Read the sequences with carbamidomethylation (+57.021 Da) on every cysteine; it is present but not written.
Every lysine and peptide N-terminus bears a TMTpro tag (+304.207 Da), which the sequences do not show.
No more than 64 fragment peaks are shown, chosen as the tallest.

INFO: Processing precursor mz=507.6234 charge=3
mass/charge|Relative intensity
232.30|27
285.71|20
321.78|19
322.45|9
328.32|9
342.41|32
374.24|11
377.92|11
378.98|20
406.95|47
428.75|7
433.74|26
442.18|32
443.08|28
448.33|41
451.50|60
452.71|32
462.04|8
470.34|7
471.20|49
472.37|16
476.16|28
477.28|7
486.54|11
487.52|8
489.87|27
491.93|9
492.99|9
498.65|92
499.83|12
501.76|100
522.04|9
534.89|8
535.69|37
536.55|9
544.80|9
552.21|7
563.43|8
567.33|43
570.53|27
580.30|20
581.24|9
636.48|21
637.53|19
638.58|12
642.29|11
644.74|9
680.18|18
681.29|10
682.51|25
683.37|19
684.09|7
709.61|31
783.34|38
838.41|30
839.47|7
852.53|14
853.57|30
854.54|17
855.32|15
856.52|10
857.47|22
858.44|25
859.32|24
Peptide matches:
  QHLEEEK [confident]
Modified residues: only the fixed ones; Matched intensity: 25%; Cleavages seen: 5 of 6; Protein: Cell cycle progression protein 1 (CCPG1, Q9ULG6)
Fragment matches: 501.76 precursor-H2O^3+ | 451.50 y1 | 471.20 b5^2+ | 406.95 b4^2+ | 342.41 b3^2+ | 709.61 y3 | 570.53 b2 | 563.43 y2-NH3

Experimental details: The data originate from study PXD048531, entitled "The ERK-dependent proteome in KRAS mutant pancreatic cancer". The sample derives from Homo sapiens. Digestion enzyme: trypsin. Instrument: Orbitrap Fusion Lumos; fragmentation: CID. MS2 resolution: low (0.5 m/z tolerance).